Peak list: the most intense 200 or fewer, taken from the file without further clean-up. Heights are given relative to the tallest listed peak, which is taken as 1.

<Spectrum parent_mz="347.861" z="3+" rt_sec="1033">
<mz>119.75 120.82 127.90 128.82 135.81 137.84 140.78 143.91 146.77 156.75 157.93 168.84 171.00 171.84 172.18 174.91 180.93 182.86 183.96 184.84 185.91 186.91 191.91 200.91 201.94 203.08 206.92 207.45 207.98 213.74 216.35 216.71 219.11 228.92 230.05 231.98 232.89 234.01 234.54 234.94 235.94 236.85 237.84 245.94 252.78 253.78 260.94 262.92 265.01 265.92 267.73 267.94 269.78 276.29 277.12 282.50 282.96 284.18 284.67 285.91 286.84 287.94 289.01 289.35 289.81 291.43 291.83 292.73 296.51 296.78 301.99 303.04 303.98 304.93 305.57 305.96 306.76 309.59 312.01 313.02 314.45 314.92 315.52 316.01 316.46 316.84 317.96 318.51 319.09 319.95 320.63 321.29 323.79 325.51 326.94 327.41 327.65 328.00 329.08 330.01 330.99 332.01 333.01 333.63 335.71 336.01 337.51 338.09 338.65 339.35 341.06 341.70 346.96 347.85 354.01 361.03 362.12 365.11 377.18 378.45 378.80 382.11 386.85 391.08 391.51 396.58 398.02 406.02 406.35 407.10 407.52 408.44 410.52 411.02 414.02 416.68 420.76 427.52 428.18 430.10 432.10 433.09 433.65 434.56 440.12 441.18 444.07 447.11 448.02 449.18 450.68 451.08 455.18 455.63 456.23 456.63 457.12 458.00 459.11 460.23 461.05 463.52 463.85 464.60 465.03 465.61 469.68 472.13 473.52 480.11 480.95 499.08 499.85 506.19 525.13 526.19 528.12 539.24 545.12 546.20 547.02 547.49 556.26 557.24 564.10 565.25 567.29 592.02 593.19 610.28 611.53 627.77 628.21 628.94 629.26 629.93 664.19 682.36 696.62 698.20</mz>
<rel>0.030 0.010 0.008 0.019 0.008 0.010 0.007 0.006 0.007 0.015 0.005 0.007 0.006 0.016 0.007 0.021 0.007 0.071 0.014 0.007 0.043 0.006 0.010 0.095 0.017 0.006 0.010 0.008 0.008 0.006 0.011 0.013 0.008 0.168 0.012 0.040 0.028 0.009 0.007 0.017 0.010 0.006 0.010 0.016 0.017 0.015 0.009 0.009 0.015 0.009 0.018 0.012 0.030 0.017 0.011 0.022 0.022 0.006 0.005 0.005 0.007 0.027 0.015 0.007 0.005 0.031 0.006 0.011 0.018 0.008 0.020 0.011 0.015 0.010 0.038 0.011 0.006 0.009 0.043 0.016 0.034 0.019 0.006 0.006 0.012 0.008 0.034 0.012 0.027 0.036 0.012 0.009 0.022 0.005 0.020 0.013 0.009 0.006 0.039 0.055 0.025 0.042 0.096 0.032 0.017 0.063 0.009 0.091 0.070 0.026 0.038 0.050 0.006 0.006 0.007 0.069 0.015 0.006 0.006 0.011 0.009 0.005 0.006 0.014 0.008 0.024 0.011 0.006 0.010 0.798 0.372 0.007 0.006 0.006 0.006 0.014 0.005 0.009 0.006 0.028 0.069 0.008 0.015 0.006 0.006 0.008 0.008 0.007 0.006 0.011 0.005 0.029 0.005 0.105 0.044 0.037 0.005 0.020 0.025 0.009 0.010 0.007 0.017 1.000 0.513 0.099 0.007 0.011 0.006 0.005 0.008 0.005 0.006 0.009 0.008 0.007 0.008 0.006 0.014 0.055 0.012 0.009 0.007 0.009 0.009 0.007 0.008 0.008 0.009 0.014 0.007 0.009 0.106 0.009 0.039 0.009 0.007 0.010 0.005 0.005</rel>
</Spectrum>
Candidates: {"LDGKPVAEGR": "almost certain"}
Monoisotopic mass: 1040.5615 Da
Intensity explained: 39%
Cleavages seen: 7 of 9
Precursor neutral mass: 1040.561 Da
Identified fragments:
y1 174.91
a2 200.91
b2 228.92
y2 231.98
y3 361.03
y3 iso1 362.12
y8 2+ 407.10
y4 432.10
y4 iso1 433.09
y9-H2O 2+ 455.63
y9 2+ 464.60
y6 628.21

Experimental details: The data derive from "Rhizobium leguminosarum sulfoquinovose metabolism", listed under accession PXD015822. Organism of origin: Rhizobium cf. leguminosarum. Sample conditions: material: whole cell lysate; treatment: sulfoquinovose. The digest was prepared with trypsin. Tandem mass spectra were obtained on LTQ Orbitrap Elite by means of CID fragmentation. The fragment scans are low resolution (about ±0.5 m/z).